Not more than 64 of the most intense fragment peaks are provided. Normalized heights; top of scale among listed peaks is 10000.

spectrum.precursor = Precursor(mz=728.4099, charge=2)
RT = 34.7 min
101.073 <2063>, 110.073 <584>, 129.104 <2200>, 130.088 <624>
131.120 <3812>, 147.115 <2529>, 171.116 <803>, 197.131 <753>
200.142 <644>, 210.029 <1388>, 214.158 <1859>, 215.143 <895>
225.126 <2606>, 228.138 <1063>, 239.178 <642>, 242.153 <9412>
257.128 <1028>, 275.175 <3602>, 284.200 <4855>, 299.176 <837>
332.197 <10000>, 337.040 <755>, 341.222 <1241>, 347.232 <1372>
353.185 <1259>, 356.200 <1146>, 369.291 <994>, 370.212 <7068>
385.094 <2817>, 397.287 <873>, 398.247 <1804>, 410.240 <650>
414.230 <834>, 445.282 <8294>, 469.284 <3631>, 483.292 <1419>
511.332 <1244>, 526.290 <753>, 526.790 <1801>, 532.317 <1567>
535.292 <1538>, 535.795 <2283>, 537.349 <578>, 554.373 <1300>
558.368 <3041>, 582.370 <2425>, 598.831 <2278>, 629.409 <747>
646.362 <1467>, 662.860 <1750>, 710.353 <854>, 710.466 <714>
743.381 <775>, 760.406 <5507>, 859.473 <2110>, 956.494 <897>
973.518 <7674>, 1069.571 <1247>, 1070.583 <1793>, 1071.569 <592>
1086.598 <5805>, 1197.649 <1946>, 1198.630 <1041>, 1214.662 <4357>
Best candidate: LQQINVNNGQTVK
Conf.: confident
Other possibilities: none close
Mass error: +14.5 ppm | Matched intensity: 51% | Taxon: Leuconostoc gelidum
Assigned peaks: 147.12 y1, 347.23 y3, 532.32 y5, 646.36 y6, 760.41 y7, 859.47 y8, 973.52 y9, 1086.60 y10, 1214.66 y11, 242.15 b2, 370.21 b3, 129.10 y1-H2O, 130.09 y1-NH3, 743.38 y7-NH3, 956.49 y9-NH3, 1069.57 y10-NH3, 535.29 y10-NH3++, 1197.65 y11-NH3, 598.83 y11-H2O++, 662.86 y12-H2O++, 225.13 b2-NH3, 353.19 b3-NH3, 214.16 a2, 200.14 internal IN-CO, 228.14 internal IN, 257.13 internal QQ, 356.20 internal QIN, 101.07 imm Q

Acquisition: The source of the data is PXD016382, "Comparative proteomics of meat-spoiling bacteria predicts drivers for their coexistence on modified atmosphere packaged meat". Recorded for this sample: material: bacterial cells; medium: meat simulation medium; time: exponential growth phase. Digestion: trypsin. Spectra were acquired by HCD fragmentation; the instrument was Q Exactive HF-X.